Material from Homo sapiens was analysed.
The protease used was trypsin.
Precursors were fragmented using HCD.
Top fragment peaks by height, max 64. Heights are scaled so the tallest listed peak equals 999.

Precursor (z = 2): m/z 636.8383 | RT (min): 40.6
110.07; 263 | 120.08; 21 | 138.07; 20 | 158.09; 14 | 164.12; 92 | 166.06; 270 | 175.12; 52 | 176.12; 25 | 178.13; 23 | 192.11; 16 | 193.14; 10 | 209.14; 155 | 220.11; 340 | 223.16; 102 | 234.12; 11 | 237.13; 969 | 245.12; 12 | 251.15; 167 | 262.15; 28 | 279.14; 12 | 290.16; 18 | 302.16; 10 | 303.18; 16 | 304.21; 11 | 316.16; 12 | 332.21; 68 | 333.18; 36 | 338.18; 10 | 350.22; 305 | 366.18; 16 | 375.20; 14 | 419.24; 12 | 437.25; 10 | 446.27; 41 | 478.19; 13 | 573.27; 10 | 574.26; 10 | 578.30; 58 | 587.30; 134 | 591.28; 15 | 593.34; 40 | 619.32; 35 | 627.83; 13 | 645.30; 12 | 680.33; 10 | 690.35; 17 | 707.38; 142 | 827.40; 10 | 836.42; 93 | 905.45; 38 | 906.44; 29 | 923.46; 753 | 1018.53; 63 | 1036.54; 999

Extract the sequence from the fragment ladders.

For precursor m/z 636.8383 and charge 2+: neutral mass 1271.662 Da.

The y-ion series, read from the C-terminus, with a start of 19.018 (water plus a proton):
y1 175.12: +156.10 = R
y2 262.15: +87.03 = S
y3 333.18: +71.03 = A
y4 446.27: +113.09 = L/I
y5 593.34: +147.07 = F
y6 707.38: +114.04 = N
y7 836.42: +129.04 = E
y8 923.46: +87.04 = S
y9 1036.54: +113.08 = L/I
The whole peptide (MH+) lies 236.13 above the last y ion, matching perhaps H + V (order unknown)

Take a proton (1.007) as the start and read the b series from the N-terminus:
b2 237.13: +236.12 = perhaps H + V (order unknown)
b3 350.22: +113.09 = L/I
b4 437.25: +87.03 = S
b6 680.33: +243.08 = perhaps D + Q, or E + N (order unknown)
b7 827.40: +147.07 = F

Reading, N- to C-terminus: [236.12]LSENFLASR (unresolved stretches are given as masses). Leu and Ile weigh the same, so both are written L.

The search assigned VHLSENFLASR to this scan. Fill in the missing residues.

The gap of 236.12 is VH, calculated 236.127.
Calculated mass 1271.662 Da; observed 1271.662 Da.

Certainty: 0.99
Peak assignments: imm. H (110.07) | imm. F (120.08) | y1-NH3 (158.09) | y1 (175.12) | a2 (209.14) | int(HL-CO) (223.16) | b2 (237.13) | y2-NH3 (245.12) | int(HL) (251.15) | y2 (262.15) | y3-NH3 (316.16) | b3-H2O (332.21) | y3 (333.18) | int(HLS) (338.18) | b3 (350.22) | int(NFL) (375.20) | b4-H2O (419.24) | b4 (437.25) | y4 (446.27) | int(SENF) (478.19) | y10-H2O++ (578.30) | y10++ (587.30) | y5 (593.34) | prec-H2O++ (627.83) | b6 (680.33) | y6-NH3 (690.35) | y6 (707.38) | b7 (827.40) | y7 (836.42) | y8-H2O (905.45) | y8-NH3 (906.44) | y8 (923.46) | y9-H2O (1018.53) | y9 (1036.54)